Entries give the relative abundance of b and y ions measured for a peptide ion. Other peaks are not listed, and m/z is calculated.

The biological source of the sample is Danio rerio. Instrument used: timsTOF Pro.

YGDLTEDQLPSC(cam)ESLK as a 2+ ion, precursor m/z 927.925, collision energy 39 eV
260.197 19 y2
336.119 84 b3
347.229 34 y3
449.203 24 b4
476.271 20 y4
550.251 50 b5
636.302 19 y5
679.293 33 b6
723.334 20 y6
794.320 24 b7
820.387 100 y7
922.379 24 b8
933.471 45 y8
1035.463 34 b9
1061.530 30 y9
1132.516 9 b10
1176.557 25 y10
1305.599 11 y11
1406.647 4 y12

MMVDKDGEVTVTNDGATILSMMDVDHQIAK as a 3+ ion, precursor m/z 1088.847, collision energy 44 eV
263.088 65 b2
331.234 83 y3
362.157 70 b3
459.293 66 y4
477.184 100 b4
528.761 48 y9^2
553.746 59 b10^2
594.281 94 y10^2
596.352 55 y5
605.279 70 b5
637.797 79 y11^2
653.805 18 b12^2
694.339 46 y12^2
711.378 59 y6
720.305 59 b6
750.881 54 y13^2
768.339 46 b14^2
777.327 70 b7
801.405 52 y14^2
810.447 38 y7
832.369 39 b16^2
865.434 74 y16^2
882.893 25 b17^2
906.370 29 b8
922.948 46 y17^2
925.474 11 y8
939.435 71 b18^2
995.977 11 b19^2
1005.438 24 b9
1030.493 26 y19^2
1056.514 25 y9
1080.027 27 y20^2
1106.486 12 b10
1130.551 49 y21^2
1180.085 25 y22^2
1187.555 12 y10
1205.554 11 b11
1274.587 14 y11
1306.602 24 b12
1335.094 51 b25^2
1387.671 30 y12
1452.192 41 y27^2
1500.755 11 y13

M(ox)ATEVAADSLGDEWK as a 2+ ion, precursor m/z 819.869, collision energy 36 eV
219.080 43 b2
320.127 45 b3
333.192 78 y2
449.170 100 b4
462.235 55 y3
548.238 76 b5
577.262 38 y4
619.276 57 b6
634.283 41 y5
690.313 41 b7
747.367 50 y6
805.340 79 b8
834.399 41 y7
892.372 16 b9
949.426 47 y8
1005.456 33 b10
1020.463 81 y9
1091.500 16 y10
1177.504 90 b12
1190.569 40 y11

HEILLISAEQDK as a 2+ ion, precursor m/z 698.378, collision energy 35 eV
262.140 9 y2
267.109 20 b2
380.193 39 b3
390.198 49 y3
493.277 22 b4
519.241 22 y4
590.278 45 y5
606.361 100 b5
677.310 23 y6
719.445 38 b6
790.394 23 y7
877.514 27 b8
903.478 42 y8
1006.557 12 b9
1016.562 10 y9
1129.646 31 y10
1258.689 17 y11

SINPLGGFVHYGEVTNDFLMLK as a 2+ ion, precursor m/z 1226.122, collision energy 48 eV
201.123 79 b2
260.197 59 y2
315.166 74 b3
391.237 74 y3
412.219 100 b4
504.321 95 y4
525.303 16 b5
582.325 33 b6
639.346 41 b7
651.390 91 y5
766.417 76 y6
786.414 59 b8
880.460 69 y7
885.483 36 b9
981.507 16 y8
1022.542 50 b10
1080.576 16 y9
1185.605 41 b11
1209.618 45 y10
1266.640 19 y11
1470.738 33 b14

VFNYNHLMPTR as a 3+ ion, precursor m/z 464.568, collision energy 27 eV
247.144 26 b2
276.167 48 y2
361.187 57 b3
373.219 55 y3
377.705 54 y6^2
504.260 100 y4
516.258 51 y8^2
573.280 42 y9^2
617.344 8 y5
638.293 57 b5
646.814 40 y10^2
754.403 24 y6
868.446 65 y7
1031.509 10 y8
1145.552 31 y9

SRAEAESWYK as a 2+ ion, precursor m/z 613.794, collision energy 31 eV
244.140 33 b2
310.176 100 y2
444.220 50 b4
496.255 21 y3
515.257 50 b5
583.287 18 y4
644.300 56 b6
712.330 54 y5
731.332 48 b7
783.367 23 y6
917.411 77 b8
983.447 9 y8
1080.474 25 b9

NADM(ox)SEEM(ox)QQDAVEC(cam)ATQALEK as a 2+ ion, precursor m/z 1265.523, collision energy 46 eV
389.239 93 y3
448.150 57 b4
460.277 93 y4
535.182 80 b5
588.335 100 y5
664.224 84 b6
689.383 23 y6
760.420 50 y7
793.267 20 b7
920.451 25 y8
940.302 27 b8
1049.493 93 y9
1148.562 43 y10
1219.599 20 y11
1311.446 50 b11

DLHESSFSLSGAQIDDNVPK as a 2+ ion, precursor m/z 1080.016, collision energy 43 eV
244.166 100 y2
343.234 76 y3
366.177 44 b3
457.277 80 y4
495.220 83 b4
572.304 46 y5
582.252 67 b5
669.284 74 b6
687.331 57 y6
800.415 54 y7
816.352 48 b7
903.384 65 b8
928.473 17 y8
999.511 44 y9
1016.468 33 b9
1056.532 20 y10
1103.500 48 b10
1143.564 41 y11
1160.522 44 b11
1359.618 26 b13

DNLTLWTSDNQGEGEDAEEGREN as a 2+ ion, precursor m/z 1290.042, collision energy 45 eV
230.077 49 b2
343.161 56 b3
418.204 64 y3
444.209 78 b4
475.226 53 y4
557.293 81 b5
604.269 76 y5
733.311 33 y6
743.372 71 b6
804.348 40 y7
844.420 47 b7
919.375 32 y8
931.452 25 b8
1048.418 18 y9
1105.439 28 y10
1160.522 100 b10
1234.482 57 y11
1291.503 26 y12
1531.666 29 b14
1533.605 57 y14